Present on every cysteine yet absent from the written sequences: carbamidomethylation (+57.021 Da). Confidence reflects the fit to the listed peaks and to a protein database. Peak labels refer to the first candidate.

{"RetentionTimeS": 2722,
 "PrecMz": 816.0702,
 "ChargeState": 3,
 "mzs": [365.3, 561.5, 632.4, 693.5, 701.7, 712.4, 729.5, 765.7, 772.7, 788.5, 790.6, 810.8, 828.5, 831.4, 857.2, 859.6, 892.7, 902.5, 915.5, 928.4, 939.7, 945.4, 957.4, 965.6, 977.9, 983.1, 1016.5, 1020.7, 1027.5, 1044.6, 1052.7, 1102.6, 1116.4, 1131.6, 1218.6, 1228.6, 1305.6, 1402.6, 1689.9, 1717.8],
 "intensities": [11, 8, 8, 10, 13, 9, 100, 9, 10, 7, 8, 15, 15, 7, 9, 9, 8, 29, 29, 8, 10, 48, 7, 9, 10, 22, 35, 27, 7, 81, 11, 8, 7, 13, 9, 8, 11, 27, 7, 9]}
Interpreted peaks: 561.5 [y5]; 632.4 [y6 +A]; 729.5 [y7 +P]; 365.3 [y7^2]; 828.5 [y8 +V]; 915.5 [y9 +S]; 1131.6 [y11 +SE]; 1218.6 [y12 +S]; 1305.6 [y13 +S]; 1116.4 [y21^2]; 831.4 [b7]; 945.4 [b8 +N]; 1228.6 [b11 +VPS]; 1717.8 [b16]; 859.6 [b16^2]; 712.4 [y7-NH3]; 928.4 [b8-NH3]; 1016.5 [a9]; 1689.9 [a16]; 1044.6 [y10 or b9]; 1402.6 [y14 or b13]
Proposed peptide: SQQPRFSNVPSSSESVPAGELSR, 99%
Mods: none
Formula: C102H164N32O38
Monoisotopic mass: 2445.1884 Da
Bond coverage: 11 of 22
From protein: OCIA domain-containing protein 1 (OCIAD1, A0ABM5GI98)
Position in protein: 115-137
Taxon: Pogona vitticeps
Precursor neutral mass: 2445.189 Da

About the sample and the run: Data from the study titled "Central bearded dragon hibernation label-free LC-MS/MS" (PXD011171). Sample from Pogona vitticeps. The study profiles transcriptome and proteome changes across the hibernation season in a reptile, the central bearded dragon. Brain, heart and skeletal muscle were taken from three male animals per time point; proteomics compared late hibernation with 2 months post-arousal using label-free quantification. Tissue homogenized in RIPA buffer with protease inhibitors, trypsin digestion, nanoLC C18 60 min gradient, Orbitrap Fusion Lumos positive DDA, HCD with ion-trap MS2, label-free quantification, Mascot search. The protease here was trypsin. Spectra were acquired on Orbitrap Fusion Lumos. Fragment masses are of low resolution, good to about 0.5 m/z.